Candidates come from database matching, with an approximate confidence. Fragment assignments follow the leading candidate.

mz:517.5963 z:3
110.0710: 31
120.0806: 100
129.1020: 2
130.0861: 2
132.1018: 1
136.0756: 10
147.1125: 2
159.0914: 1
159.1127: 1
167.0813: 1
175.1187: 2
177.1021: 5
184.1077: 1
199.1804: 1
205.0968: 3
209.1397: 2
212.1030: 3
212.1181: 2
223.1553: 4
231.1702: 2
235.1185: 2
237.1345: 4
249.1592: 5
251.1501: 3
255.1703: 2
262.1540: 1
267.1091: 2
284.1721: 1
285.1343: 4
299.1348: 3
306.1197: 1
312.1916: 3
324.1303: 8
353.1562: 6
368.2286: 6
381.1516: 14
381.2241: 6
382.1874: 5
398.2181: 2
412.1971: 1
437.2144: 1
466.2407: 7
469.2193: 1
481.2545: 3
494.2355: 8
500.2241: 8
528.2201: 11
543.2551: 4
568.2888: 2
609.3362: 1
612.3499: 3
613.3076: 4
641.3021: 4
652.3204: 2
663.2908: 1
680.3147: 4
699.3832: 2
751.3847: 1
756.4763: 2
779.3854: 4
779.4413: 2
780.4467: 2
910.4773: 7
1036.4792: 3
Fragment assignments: 132.1018 [y1 +L], 231.1702 [y2 +V], 368.2286 [y3 +H], 612.3499 [y5 +PF], 699.3832 [y6 +S], 910.4773 [y8 +PN], 205.0968 [b2 +FG], 528.2201 [b5 +GEH], 641.3021 [b6 +I], 1036.4792 [b10], 177.1021 [a2], 500.2241 [a5], 613.3076 [a6], 184.1077 [int(PN-CO)], 209.1397 [int(HV-CO)], 212.1030 [int(PN)], 223.1553 [int(HI-CO)], 237.1345 [int(HV)], 251.1501 [int(HI)], 267.1091 [int(EH)], 285.1343 [int(FH)], 299.1348 [int(PNS)], 306.1197 [int(GEH-H2O)], 324.1303 [int(GEH)], 381.1516 [int(GGEH)], 382.1874 [int(PFH)], 437.2144 [int(GEHI)], 469.2193 [int(SPFH)], 481.2545 [int(PFHV)], 543.2551 [int(PNSPF)], 680.3147 [int(PNSPFH)], 110.0710 [imm(H)], 120.0806 [imm(F)]
Plausible peptides:
  FGGEHIPNSPFHVL 0.99
PTMs: none
Formula: C73H103N19O19
Calculated monoisotopic mass: 1549.7678 Da
Precursor mass error: -0.4 ppm
Matched intensity: 75%
Bonds covered: 9 of 13
From protein: Filamin-C (FLNC, Q14315)
Residues: 1720-1733
Protein's organism: Homo sapiens

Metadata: The origin of the sample is Homo sapiens. Experimental condition: clinical group: histologically normal; time: adult; material: heart; extract: basic reversed-phase peptide fractionation; method: basic reversed-phase fractionation, LTQ Orbitrap Elite; fraction: 17. Precursor fragmentation: HCD.